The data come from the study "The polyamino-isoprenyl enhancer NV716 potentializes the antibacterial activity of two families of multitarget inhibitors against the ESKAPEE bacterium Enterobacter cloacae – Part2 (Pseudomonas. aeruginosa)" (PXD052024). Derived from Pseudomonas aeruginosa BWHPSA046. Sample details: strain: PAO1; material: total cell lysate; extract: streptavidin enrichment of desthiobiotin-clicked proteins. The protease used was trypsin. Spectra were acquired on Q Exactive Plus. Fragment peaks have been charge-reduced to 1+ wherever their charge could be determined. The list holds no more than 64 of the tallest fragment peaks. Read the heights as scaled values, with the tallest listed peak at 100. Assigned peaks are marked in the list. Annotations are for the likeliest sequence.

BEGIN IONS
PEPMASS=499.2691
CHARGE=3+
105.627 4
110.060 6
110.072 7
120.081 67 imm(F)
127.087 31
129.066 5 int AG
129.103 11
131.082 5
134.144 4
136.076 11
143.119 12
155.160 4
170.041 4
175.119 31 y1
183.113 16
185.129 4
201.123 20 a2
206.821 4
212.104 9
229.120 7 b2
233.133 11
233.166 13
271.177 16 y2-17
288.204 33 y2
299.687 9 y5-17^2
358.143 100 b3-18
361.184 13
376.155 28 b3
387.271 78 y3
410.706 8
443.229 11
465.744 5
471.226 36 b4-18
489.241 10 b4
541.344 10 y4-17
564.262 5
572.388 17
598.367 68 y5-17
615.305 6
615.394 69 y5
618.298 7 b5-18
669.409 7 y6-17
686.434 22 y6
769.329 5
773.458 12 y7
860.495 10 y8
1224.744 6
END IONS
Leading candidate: EVM(ox)LFSSAGK(carb)VIR, 0.90
Modified residues: oxidation on M3 and carbamylation on K10
Chemical formula: C65H110N18O20S
Calculated mass: 1494.7864 Da
Precursor mass error: -0.7 ppm
Backbone bonds with an ion: 10 of 12
Protein match: DNA gyrase subunit A (gyrA, P48372)
Protein positions: 737-749
Protein's organism: Pseudomonas aeruginosa
Neutral mass: 1494.785 Da
Residues the ladder does not order: E1-V2, G9-K10